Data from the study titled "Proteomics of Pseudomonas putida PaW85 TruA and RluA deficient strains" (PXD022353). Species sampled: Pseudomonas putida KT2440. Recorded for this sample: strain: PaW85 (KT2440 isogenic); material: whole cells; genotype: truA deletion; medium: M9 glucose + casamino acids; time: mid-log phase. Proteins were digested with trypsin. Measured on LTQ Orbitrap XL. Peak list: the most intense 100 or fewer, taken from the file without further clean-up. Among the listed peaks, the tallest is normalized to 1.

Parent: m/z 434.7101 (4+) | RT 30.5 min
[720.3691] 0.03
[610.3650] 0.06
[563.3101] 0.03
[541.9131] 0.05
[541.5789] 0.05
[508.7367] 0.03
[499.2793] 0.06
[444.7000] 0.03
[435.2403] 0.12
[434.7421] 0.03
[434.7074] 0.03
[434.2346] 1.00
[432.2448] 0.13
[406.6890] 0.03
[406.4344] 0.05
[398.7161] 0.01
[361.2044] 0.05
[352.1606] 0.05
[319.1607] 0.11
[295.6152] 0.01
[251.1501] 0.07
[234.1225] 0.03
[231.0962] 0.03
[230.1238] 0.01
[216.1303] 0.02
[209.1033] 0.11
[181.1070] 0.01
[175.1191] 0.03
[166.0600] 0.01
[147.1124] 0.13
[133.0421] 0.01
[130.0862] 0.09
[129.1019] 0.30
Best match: LHAHDEANQC[Carbamidomethyl]KIGDK - 0.99
Calculated mass: 1734.8108 Da | Explained intensity: 43% | Bonds covered: 9 of 14 | Protein: Small ribosomal subunit protein uS17 (rpsQ, Q88QM6) | Protein's organism: Pseudomonas putida | Measured neutral mass: 1734.811 Da | Order taken from the database: A3-H4, D5-E6, A7-N8, C10-K11, G13-D14
Marked peaks: 129.1019 -> y1-H2O, 432.2448 -> y4, 147.1124 -> y1, 209.1033 -> int. HA, 319.1607 -> y3, 130.0862 -> y1-NH3, 251.1501 -> b2, 541.5789 -> y14^3+, 541.9131 -> y14^3+ 13C, 352.1606 -> b6^2+, 720.3691 -> y6, 444.7000 -> b8^2+, 434.7074 -> prec^4+, 133.0421 -> imm. C(cam), 181.1070 -> int. HA-CO, 230.1238 -> b4^2+